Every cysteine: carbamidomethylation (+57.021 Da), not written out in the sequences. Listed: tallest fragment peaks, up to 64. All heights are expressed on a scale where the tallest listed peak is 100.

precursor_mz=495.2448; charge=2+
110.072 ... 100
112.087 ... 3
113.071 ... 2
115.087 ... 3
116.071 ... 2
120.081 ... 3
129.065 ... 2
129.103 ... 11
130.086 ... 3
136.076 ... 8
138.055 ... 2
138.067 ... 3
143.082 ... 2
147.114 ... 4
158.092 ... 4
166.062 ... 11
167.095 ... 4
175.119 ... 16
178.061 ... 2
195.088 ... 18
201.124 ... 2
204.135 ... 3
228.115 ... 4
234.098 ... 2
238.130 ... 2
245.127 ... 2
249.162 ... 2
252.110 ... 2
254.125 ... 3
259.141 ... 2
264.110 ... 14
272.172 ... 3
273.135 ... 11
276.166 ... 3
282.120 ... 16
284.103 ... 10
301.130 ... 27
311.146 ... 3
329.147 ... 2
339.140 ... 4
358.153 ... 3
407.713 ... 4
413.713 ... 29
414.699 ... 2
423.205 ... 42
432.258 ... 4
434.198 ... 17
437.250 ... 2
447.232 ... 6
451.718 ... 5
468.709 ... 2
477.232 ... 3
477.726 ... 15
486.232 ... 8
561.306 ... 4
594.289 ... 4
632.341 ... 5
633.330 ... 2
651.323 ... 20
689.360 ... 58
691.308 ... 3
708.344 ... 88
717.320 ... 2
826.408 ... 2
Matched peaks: {"175.119": "y1", "432.258": "y4", "561.306": "y5", "632.341": "y6", "689.360": "y7", "413.713": "y8^2", "301.130": "b2", "358.153": "b3", "158.092": "y1-NH3", "245.127": "y2-NH3", "273.135": "a2", "129.065": "int GA", "167.095": "int HG-CO", "195.088": "int HG", "329.147": "int GAEA", "110.072": "immonium H", "112.087": "immonium R-NH3", "136.076": "immonium Y"}
Proposed peptides: {"YHGAEAVSR": "confident, 99%"}
Modifications: none
Chemical formula: C42H64N14O14
Theoretical neutral mass: 988.4726 Da
Precursor mass error: +2.4 ppm
Backbone bonds with an ion: 6 of 8
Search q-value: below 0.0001
Measured neutral mass: 988.475 Da

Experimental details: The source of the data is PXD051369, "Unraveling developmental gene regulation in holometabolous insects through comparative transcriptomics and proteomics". Material from Bombyx mori was analysed. Experimental condition: material: whole animal; time: pupa, day 3 post-pupation; stage: pupa. The digesting enzyme was trypsin. Acquisition details: instrument Orbitrap Exploris 480, fragmentation HCD.